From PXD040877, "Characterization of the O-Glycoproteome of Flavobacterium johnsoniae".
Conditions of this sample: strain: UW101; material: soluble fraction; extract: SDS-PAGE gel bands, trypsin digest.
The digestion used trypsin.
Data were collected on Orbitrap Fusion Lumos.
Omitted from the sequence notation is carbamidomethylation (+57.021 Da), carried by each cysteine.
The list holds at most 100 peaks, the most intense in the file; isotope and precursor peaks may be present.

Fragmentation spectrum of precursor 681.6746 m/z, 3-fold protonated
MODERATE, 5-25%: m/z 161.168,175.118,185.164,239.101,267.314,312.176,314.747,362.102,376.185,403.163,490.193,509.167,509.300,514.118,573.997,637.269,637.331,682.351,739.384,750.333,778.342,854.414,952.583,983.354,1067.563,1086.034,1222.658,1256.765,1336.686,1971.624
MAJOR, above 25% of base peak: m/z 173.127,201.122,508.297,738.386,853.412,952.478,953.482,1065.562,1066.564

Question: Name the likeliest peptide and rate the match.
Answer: TVIFDMDGVIVDTEPVHR
Chance of being right: 0.99

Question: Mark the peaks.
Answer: 173.127 -> a2+, 175.118 -> y1+, 201.122 -> b2+, 312.176 -> y2+, 362.102 -> internal DMD, 376.185 -> internal IFD, 403.163 -> internal MDGV, 508.297 -> y4+, 509.167 -> internal FDMD, 509.300 -> y4+ isotope, 738.386 -> y6+, 739.384 -> y6+ isotope, 853.412 -> y7+, 854.414 -> y7+ isotope, 952.478 -> y8+, 953.482 -> y8+ isotope, 1065.562 -> y9+, 1066.564 -> y9+ isotope, 1067.563 -> y9+ 2nd isotope, 1336.686 -> y12+

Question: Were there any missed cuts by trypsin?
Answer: There are none.

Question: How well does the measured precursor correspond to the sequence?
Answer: The error is -6.0 ppm relative to the theoretical m/z of 681.6787.

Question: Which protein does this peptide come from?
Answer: HAD-superfamily hydrolase, subfamily IA, variant 3 (Fjoh_2777, A5FG63), residues 4 to 21.